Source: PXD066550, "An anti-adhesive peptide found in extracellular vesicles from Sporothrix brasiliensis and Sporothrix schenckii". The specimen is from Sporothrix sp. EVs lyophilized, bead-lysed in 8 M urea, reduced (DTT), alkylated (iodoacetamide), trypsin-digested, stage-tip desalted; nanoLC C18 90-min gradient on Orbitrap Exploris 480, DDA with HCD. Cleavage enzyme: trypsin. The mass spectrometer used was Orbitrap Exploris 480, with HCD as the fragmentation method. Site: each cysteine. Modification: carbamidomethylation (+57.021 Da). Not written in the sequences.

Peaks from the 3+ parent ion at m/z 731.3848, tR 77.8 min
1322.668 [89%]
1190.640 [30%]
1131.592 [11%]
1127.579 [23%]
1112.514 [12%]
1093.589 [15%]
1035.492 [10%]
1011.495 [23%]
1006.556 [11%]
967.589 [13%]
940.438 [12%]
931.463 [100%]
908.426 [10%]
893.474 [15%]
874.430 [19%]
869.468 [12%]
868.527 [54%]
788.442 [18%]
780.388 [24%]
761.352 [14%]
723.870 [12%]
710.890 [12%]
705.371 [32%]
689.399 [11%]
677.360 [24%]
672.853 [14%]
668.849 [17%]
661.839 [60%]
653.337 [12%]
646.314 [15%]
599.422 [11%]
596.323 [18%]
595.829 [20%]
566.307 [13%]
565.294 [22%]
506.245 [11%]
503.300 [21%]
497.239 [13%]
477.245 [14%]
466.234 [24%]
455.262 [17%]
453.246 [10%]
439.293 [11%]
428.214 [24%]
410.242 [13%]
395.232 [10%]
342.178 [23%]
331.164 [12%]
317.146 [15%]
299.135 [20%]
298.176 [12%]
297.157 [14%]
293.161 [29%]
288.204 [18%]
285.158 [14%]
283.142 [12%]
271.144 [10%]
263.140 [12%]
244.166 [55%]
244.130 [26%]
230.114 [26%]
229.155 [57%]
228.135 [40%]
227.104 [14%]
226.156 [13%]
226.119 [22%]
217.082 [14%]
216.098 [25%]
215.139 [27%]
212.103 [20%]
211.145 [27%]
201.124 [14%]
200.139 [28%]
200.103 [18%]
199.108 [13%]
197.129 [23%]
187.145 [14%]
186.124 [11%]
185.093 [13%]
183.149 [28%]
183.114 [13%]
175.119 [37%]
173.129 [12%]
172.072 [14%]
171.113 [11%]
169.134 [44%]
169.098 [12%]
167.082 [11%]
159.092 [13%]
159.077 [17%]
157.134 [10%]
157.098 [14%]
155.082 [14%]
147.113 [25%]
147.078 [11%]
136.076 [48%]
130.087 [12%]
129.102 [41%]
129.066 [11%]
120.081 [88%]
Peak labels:
  175.119 y1
  288.204 y2
  646.314 y5
  761.352 y6
  874.430 y7
  1011.495 y8
  506.245 y8++
  1112.514 y9
  1322.668 y11
  661.839 y11++
  228.135 b3
  342.178 b4
  455.262 b5
  497.239 y8-H2O++
  653.337 b7-NH3
  200.139 a3
  285.158 int. GLN
  298.176 int. TVP
  299.135 int. TNT-H2O
  317.146 int. TNT
  677.360 int. PLTHID
Candidate: GGLNITNTVPLTHIDNDEIR - almost certain
Modifications: none
Explained intensity: 24%
Cleavages seen: 11 of 19
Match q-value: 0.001
Neutral mass: 2191.133 Da